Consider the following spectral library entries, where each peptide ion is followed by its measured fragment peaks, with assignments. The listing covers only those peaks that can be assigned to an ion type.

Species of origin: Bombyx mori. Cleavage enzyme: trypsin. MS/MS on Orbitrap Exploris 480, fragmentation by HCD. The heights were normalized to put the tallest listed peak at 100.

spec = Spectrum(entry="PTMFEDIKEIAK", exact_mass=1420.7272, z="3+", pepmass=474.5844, mz=[171.113, 181.098, 199.108, 200.140, 201.124, 205.101, 215.085, 218.151, 233.096, 242.187, 249.124, 251.122, 277.119, 279.117, 286.177, 294.690, 312.138, 330.149, 331.235, 351.233, 371.230, 380.165, 392.147, 408.160, 408.746, 442.267, 460.278, 464.262, 486.257, 523.187, 546.259, 546.804, 570.363, 588.373, 606.258, 612.323, 662.847, 701.457, 703.278, 721.288, 816.488, 834.374, 927.518, 945.529, 1092.598], intensity=[88.9, 37.7, 58.9, 10.9, 9.6, 100.0, 11.7, 56.0, 52.9, 9.2, 20.4, 64.5, 19.9, 23.0, 11.0, 13.4, 28.3, 23.4, 27.1, 54.5, 18.7, 10.6, 40.5, 8.2, 7.4, 36.2, 64.5, 8.4, 11.4, 18.5, 8.0, 43.3, 7.8, 90.7, 13.4, 23.6, 18.5, 30.1, 7.0, 47.7, 46.3, 8.8, 9.1, 56.2, 67.6], ion=["a2", "b2-H2O", "b2", "y2-H2O", "y2-NH3", "internal-TM-CO", "internal-TM-H2O", "y2", "internal-TM", "internal-IK", "internal-FE-CO", "internal-MF-CO", "internal-FE", "internal-MF", "y5-NH3²⁺", "y5²⁺", "b3-H2O", "b3", "y3", "y6²⁺", "internal-IKE", "internal-TMF", "internal-FED", "internal-MFE", "y7²⁺", "y4-H2O", "y4", "y8-H2O²⁺", "internal-EDIK", "internal-MFED", "b9²⁺", "y9²⁺", "y5-H2O", "y5", "b5", "y10²⁺", "y11²⁺", "y6", "b6-H2O", "b6", "y7", "b7", "y8-H2O", "y8", "y9"])
Est. probability: 99%

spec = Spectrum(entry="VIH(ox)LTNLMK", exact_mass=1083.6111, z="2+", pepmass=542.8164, mz=[129.103, 130.086, 147.113, 185.165, 213.160, 278.155, 329.184, 366.212, 505.280, 606.326, 694.386, 719.414, 807.469, 855.446, 872.468, 985.554], intensity=[54.2, 39.6, 60.2, 100.0, 19.6, 18.1, 13.2, 13.0, 10.4, 11.9, 17.4, 16.7, 11.3, 25.8, 43.3, 27.0], ion=["y1-H2O", "y1-NH3", "y1", "a2", "b2", "y2", "internal-LTN", "b3", "y4", "y5", "b6", "y6", "b7", "y7-NH3", "y7", "y8"])
Est. probability: 90%